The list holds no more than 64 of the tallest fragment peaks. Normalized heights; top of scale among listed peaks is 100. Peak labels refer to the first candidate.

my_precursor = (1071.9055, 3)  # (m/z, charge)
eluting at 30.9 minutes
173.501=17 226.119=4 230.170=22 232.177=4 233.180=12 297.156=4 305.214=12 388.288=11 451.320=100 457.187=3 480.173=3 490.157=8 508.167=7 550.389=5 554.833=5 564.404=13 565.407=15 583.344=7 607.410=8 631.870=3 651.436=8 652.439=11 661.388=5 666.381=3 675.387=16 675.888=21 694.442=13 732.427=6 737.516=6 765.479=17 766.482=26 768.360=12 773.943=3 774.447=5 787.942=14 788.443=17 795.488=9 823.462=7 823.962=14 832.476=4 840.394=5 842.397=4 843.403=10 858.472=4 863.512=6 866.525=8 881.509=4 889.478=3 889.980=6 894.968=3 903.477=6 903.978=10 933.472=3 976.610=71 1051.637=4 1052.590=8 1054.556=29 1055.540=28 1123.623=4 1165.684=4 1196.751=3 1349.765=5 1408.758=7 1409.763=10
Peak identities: PQA internal (297.16) | intact tag (305.21) | y1 (451.32) | PQAC[+57.0215] internal (457.19) | y2 (550.39) | b5²⁺ (554.83) | b6²⁺ (583.34) | y3 (607.41) | b7²⁺ (631.87) | b8-H2O²⁺ (666.38) | b8²⁺ (675.39) | b8²⁺ isotope (675.89) | y4 (694.44) | b1 (737.52) | b10²⁺ (787.94) | b10²⁺ isotope (788.44) | y5 (795.49) | b11²⁺ (823.46) | b11²⁺ isotope (823.96) | y6 (866.53) | b12-NH3²⁺ (894.97) | b12²⁺ (903.48) | b12²⁺ isotope (903.98) | b4 (1051.64) | y8 (1052.59) | y9 (1123.62) | b6 (1165.68) | b8 (1349.77) | y12 (1408.76) | y12 isotope (1409.76)
Peptide call: [+304.2071]-K[+304.2071]GEQGGPSPQAC[+57.0215]PSTAGEATSGVK[+304.2071] - almost certain, 99%
Theoretical neutral mass: 3212.6917 Da
Source protein: Translation initiation factor eIF2B subunit delta (Eif2b4, Q63186)
Residues: 119-142
Protein's organism: Rattus norvegicus
Residues the ladder does not order: G2-Q4, P9-Q10, P13-T15, G17-E18

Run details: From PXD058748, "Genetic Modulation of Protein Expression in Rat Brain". The sample was sourced from Rattus norvegicus. Sample conditions: material: whole brain. Proteolysis was carried out with trypsin. Spectra were acquired by HCD fragmentation; the instrument was Orbitrap Fusion.